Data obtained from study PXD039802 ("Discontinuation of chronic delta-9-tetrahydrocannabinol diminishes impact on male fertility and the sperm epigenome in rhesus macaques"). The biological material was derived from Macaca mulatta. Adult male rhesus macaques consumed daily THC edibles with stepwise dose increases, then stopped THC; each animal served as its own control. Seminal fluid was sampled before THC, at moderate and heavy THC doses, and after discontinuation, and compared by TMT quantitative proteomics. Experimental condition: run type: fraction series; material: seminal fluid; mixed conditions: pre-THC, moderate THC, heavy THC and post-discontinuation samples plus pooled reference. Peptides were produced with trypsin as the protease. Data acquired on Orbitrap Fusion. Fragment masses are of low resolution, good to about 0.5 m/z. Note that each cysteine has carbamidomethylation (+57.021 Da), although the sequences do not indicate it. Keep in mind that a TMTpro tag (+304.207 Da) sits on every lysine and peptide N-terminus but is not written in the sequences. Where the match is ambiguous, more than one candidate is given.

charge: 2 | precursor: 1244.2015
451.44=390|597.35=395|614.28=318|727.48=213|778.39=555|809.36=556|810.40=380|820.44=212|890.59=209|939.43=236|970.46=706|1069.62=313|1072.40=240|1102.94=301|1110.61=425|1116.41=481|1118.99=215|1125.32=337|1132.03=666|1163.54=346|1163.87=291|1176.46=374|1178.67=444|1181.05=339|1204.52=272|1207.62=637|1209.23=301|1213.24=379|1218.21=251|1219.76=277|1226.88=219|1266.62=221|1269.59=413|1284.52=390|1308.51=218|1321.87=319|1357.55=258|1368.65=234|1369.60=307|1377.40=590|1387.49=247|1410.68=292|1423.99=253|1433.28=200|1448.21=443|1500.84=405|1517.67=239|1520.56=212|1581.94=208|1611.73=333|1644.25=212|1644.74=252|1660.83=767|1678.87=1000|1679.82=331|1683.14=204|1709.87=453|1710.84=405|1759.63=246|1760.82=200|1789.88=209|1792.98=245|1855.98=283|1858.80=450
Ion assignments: 451.44 (y1), 597.35 (b2), 778.39 (y4), 809.36 (b4), 1269.59 (b8), 1368.65 (b9), 1581.94 (y11), 1678.87 (y12), 1679.82 (y12 M+1), 1709.87 (b12), 1710.84 (b12 M+1)
Candidate: EYVLPSFEVIVEPTEK - high, 90%
Elemental formula: C104[13C]14H185N19[15N]4O34
Share of listed intensity explained: 22%
Cleavages seen: 7 of 15
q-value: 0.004
Neutral mass: 2486.388 Da
Order not fixed by the main ion series: E1-Y2, V3-L4, S6-E8, I10-E12, P13-E15